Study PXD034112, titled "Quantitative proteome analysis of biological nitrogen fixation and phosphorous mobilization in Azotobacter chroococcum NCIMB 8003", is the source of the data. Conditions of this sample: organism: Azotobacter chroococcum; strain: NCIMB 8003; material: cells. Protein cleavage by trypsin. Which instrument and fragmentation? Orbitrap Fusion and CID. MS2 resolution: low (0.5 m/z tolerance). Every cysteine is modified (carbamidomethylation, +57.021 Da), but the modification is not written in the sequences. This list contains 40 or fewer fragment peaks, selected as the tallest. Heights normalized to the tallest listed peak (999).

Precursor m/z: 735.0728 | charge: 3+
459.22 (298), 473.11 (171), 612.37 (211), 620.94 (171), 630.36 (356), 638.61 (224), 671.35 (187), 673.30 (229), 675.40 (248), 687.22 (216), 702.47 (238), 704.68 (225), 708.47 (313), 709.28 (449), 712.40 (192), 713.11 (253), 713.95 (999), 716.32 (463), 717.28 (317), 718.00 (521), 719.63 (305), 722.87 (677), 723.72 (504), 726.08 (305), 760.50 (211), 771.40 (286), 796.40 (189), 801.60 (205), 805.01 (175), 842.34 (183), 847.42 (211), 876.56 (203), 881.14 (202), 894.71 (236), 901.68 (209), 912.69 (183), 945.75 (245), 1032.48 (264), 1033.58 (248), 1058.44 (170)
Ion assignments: 630.36 is y7, 459.22 is y10^2 +ASE, 1032.48 is y11 +D, 612.37 is y7-18, 671.35 is b6-17, 713.95 is b14-18^2 or y15-18^2, 722.87 is y15^2 or b14^2, 1058.44 is b10 or y21^2
Proposed sequence: SM(ox)ALRLAGELLDASEGKGAAVK (confidence 0.90)
Elemental formula: C93H163N27O32S
Mass error: +13.0 ppm
Precursor neutral mass: 2202.197 Da
Residues whose order the peaks leave open: S1-L11, A13-E15, G16-K22